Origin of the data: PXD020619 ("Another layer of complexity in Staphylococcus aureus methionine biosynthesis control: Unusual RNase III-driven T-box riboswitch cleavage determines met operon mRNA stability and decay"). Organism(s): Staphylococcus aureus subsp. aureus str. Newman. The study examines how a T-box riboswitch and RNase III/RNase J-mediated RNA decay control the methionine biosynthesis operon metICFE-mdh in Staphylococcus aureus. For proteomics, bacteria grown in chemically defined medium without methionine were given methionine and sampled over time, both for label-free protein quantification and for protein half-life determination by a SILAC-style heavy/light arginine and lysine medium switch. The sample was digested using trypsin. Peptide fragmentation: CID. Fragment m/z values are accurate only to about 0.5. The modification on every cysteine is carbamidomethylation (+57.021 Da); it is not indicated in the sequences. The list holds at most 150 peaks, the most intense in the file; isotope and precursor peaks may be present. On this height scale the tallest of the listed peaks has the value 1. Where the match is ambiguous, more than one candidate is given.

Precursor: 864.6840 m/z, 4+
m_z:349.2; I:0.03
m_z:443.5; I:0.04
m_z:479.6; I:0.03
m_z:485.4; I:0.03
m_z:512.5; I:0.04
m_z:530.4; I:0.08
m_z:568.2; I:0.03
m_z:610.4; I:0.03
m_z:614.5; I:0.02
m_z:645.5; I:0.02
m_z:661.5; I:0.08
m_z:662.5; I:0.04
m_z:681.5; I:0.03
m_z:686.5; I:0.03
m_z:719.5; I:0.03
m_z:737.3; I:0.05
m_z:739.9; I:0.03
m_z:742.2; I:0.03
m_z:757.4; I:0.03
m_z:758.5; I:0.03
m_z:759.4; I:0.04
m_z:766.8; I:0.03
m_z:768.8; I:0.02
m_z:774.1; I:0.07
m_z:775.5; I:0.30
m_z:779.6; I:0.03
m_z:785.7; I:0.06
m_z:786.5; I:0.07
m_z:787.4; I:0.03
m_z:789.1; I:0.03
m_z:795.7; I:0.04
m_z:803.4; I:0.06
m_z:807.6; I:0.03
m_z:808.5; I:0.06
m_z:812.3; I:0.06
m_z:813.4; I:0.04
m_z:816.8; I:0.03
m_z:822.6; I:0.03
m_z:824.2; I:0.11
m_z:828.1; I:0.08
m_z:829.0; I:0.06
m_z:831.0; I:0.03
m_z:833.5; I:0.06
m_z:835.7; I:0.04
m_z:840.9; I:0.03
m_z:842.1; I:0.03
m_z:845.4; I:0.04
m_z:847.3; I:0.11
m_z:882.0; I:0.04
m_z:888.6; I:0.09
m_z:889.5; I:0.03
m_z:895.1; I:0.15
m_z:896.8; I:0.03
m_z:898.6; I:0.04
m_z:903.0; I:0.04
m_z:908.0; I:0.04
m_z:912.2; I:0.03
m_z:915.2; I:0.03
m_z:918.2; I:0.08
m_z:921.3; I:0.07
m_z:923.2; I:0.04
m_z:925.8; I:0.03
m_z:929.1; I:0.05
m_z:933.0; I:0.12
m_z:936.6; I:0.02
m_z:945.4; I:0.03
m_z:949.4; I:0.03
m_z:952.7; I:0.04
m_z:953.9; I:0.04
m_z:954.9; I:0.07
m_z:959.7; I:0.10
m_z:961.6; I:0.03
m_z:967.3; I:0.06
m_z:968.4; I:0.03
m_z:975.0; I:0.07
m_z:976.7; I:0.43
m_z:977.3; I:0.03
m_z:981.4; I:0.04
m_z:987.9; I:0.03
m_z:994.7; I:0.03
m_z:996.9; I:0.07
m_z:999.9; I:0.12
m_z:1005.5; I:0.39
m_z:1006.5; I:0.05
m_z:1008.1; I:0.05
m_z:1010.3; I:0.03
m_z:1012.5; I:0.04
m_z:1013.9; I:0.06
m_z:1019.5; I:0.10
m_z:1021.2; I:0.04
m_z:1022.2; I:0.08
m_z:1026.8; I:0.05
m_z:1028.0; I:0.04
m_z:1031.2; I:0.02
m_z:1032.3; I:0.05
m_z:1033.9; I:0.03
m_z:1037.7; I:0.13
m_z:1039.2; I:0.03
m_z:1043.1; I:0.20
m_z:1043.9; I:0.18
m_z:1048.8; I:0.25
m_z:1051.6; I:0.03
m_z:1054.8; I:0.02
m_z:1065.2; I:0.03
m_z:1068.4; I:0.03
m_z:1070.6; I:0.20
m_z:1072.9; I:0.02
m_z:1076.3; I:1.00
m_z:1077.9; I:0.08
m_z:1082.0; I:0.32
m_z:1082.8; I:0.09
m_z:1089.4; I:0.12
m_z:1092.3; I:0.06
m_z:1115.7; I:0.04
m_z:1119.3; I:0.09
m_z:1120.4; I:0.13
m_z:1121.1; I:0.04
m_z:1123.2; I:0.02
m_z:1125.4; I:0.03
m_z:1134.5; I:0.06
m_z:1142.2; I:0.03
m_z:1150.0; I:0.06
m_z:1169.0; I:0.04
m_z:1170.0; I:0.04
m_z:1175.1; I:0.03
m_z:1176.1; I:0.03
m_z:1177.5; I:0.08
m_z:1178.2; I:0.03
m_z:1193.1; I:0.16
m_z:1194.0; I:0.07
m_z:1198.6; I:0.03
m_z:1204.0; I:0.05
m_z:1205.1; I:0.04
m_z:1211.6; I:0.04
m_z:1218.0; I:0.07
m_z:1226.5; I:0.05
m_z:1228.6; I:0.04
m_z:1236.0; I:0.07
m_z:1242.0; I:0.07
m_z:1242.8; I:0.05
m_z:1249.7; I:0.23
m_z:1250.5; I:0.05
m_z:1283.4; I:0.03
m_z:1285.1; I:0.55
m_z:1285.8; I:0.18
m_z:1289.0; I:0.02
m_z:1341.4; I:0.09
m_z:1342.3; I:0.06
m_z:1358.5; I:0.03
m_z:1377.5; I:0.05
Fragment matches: 443.5 [y3], 530.4 [y4], 775.5 [y6], 888.6 [y7], 959.7 [y8], 1089.4 [y18++], 1019.5 [y25+++], 1043.1 [y26+++], 1076.3 [y27+++], 807.6 [b7], 1119.3 [b19++], 1193.1 [b20++], 1285.1 [b22++], 1341.4 [b23++], 933.0 [b24+++], 889.5 [y7 isotope]
Interpretation: VMVADYQFDPLK(+8)NQITHIDFLAINMSEER(+10) (99%)
Chemical formula: C141[13C]12H237N33[15N]6O47S2
Calculated monoisotopic mass: 3454.7020 Da
Precursor mass error: +1.4 ppm
From protein: Large ribosomal subunit protein bL25 (rplY, Q99WA2)
Position in protein: 72-100
Precursor neutral mass: 3454.707 Da